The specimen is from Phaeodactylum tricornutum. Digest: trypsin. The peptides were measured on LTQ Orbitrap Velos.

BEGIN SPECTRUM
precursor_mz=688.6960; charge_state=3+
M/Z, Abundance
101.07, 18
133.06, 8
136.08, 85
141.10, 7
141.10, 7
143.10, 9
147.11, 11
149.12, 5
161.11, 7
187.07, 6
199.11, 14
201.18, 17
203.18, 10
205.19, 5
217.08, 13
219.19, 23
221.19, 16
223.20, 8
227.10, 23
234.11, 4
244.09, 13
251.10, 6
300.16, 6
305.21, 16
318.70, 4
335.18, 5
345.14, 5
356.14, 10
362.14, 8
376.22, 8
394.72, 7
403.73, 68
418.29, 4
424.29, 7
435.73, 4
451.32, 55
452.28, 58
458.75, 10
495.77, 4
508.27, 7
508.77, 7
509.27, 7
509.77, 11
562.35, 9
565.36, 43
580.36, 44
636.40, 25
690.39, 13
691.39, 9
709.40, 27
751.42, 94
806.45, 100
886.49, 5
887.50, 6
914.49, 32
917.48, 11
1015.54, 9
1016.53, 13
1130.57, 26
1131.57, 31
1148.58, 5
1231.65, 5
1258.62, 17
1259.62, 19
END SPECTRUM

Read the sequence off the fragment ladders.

Precursor m/z = 688.6960, charge = 3+, neutral mass = 2063.066 Da.

Here is the y series, read from the C-terminus and starting from water plus a proton (19.018):
y1 451.32: +432.30 = K(+304.21)
y2 580.36: +129.04 = E
y3 709.40: +129.04 = E
y4 806.45: +97.05 = P
Intact peptide (MH+) less the final y ion: 1257.62 = a gap of unknown composition

The b ladder begins at 1.007 (a proton) and is read from the N-terminus:
b1 452.28: +451.27 = F with the terminal +304.21
b2 565.36: +113.08 = L/I
b3 636.40: +71.04 = A
b4 751.42: +115.02 = D
b5 914.49: +163.07 = Y
b6 1015.54: +101.05 = T
b7 1130.57: +115.03 = D
b8 1258.62: +128.05 = Q

The peptide that matches is (itraq8)-FIADYTDQPEEK(itraq8), with a calculated mass of 2063.067 Da. Note that the steps do not separate L from I.

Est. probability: 0.99
Assigned peaks: 101.07: immonium Q, 136.08: immonium Y, 187.07: int AD, 199.11: int PE-CO, 217.08: int TD, 227.10: int PE, 244.09: int DQ, 305.21: cleaved tag, 345.14: int TDQ, 356.14: int PEE, 394.72: y4-H2O++, 403.73: y4++, 424.29: a1, 451.32: y1, 452.28: b1, 458.75: y5-H2O++, 562.35: y2-H2O, 565.36: b2, 580.36: y2, 636.40: b3, 691.39: y3-H2O, 709.40: y3, 751.42: b4, 806.45: y4, 886.49: a5, 914.49: b5, 917.48: y5-NH3, 1015.54: b6, 1130.57: b7, 1131.57: b7 isotope, 1258.62: b8, 1259.62: b8 isotope